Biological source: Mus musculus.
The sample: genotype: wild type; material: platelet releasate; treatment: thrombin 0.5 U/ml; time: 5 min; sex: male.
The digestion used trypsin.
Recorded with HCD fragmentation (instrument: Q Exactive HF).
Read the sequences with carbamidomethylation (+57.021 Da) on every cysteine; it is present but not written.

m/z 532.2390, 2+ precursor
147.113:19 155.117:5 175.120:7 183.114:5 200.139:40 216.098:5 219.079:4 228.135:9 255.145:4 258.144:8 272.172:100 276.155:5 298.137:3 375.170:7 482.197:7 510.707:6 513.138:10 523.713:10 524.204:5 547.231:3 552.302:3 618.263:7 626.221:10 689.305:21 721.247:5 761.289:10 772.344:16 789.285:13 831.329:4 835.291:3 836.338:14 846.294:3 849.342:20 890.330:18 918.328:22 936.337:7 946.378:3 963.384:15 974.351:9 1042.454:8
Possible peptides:
1. NIM[+15.9949]AACDPR - very likely, 90%
PTMs: oxidation on M3 | Elemental formula: C41H70N14O15S2 | Precursor error: +4.5 ppm | Bond coverage: 6 of 8 | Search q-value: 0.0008 | Protein's organism: Mus musculus | Measured neutral mass: 1062.463 Da
Interpreted peaks: y2 (272.17), a2 (200.14), y6 (689.31), y7-64 (772.34), y7 (836.34), b2 (228.14), y5 (618.26), b3 (375.17), y1 (175.12), internal-M[+15.9949]A (219.08), y2-17 (255.15), y4 (547.23)